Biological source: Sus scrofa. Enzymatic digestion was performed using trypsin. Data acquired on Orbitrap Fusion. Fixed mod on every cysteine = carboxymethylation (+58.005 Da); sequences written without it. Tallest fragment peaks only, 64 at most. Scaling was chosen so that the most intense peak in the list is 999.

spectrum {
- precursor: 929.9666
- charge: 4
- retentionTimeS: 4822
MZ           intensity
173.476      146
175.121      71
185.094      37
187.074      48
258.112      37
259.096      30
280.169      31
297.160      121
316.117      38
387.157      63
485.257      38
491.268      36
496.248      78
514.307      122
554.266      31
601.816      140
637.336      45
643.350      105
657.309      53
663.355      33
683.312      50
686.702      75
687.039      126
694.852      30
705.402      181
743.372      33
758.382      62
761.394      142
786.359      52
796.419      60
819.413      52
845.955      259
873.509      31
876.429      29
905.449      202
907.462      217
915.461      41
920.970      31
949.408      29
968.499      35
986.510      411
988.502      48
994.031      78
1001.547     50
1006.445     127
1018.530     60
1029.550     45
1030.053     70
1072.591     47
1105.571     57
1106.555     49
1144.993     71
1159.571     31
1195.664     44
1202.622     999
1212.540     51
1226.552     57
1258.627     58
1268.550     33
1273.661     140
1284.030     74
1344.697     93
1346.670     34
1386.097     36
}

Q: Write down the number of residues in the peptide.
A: Length: 37 residues.

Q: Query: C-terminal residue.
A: Arginine, R.

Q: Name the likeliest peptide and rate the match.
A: TPAPEPPAPGAPPKPADVPAQAGEEAAPSIFDEPLER
Match confidence: secure

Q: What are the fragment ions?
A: 1202.622 y10, 986.510 b11, 845.955 b18^2, 905.449 y7, 761.394 b8, 601.816 y10^2, 1273.661 y11, 514.307 y4, 297.160 internal PAQ, 643.350 y5, 1344.697 y12, 496.248 b5, 994.031 b21^2, 175.121 y1, 1030.053 b22^2 iso1, 387.157 internal AGEE, 758.382 y6, 796.419 b17^2, 1018.530 y8, 1105.571 y9, 187.074 internal AD, 1029.550 b22^2, 637.336 y11^2, 316.117 internal GEE, 258.112 internal AGE, 185.094 internal PS, 491.268 internal PPAPGA, 968.499 b11-H2O, 554.266 internal PAQAGE, 259.096 internal EE